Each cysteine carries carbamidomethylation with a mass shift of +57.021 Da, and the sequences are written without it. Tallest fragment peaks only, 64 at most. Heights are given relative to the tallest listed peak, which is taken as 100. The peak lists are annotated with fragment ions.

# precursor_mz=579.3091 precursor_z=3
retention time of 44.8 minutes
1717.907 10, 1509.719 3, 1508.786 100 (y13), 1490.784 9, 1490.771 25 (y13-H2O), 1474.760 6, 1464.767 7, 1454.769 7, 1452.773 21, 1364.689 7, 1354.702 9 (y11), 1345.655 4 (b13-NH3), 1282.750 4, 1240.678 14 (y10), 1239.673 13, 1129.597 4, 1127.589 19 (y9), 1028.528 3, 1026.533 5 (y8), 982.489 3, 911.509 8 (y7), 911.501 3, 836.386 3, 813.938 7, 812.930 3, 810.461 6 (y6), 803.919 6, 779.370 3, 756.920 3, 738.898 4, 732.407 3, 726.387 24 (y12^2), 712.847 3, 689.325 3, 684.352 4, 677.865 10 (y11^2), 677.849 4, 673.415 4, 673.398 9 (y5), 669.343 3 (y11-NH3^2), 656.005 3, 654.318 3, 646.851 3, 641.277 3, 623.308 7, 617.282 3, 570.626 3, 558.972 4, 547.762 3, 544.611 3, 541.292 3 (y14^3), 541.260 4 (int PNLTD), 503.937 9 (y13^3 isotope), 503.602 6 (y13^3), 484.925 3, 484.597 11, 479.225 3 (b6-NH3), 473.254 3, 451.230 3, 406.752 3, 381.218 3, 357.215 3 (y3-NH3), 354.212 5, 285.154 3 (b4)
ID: GGIGPNLTDTHWINIK
Est. probability: 99%
Formula: C78H122N22O23 | Error: +0.1 ppm | Bond coverage: 10 of 15 | Measured neutral mass: 1734.905 Da | Residues whose order the peaks leave open: W12-K16

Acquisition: This sample is of Chryseobacterium nematophagum origin. Recorded for this sample: material: culture supernatant (secreted proteins); time: overnight culture; extract: TCA precipitation. The peptides result from digestion with trypsin. Instrument of acquisition: timsTOF HT.